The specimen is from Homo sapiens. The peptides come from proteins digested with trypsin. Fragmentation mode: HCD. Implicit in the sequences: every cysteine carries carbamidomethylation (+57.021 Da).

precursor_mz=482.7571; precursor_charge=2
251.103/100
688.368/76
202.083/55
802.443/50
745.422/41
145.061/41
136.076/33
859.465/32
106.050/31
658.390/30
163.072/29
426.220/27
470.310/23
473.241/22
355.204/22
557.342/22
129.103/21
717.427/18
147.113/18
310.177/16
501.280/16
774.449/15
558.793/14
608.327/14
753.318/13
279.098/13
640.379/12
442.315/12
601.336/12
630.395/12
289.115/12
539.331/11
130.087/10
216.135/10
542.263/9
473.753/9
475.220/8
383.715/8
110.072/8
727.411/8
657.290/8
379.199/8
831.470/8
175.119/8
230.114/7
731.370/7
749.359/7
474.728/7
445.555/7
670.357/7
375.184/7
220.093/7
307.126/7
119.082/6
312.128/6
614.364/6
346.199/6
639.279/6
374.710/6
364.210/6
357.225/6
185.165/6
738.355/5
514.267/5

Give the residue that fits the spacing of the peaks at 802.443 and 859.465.
That is a gap of 57.022, so it matches glycine (G) (residue mass 57.021).

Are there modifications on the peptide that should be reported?
Modifications to report: none.

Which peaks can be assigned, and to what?
202.083: y3-H2O, 802.443: b8, 745.422: b7, 145.061: y2-H2O, 859.465: b9, 106.050: y1, 658.390: b6, 163.072: y2, 470.310: b4, 557.342: b5, 717.427: a7, 774.449: a8, 640.379: b6-H2O, 442.315: a4, 630.395: a6, 289.115: y4-H2O, 539.331: b5-H2O, 473.753: parent-H2O^2+, 727.411: b7-H2O, 831.470: a9, 220.093: y3, 307.126: y4, 364.210: b7-H2O^2+, 357.225: b3

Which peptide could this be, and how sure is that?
{"RISISTSGGS": 0.99}

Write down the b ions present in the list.
b3, b4, b5, b6, b7, b8 and b9.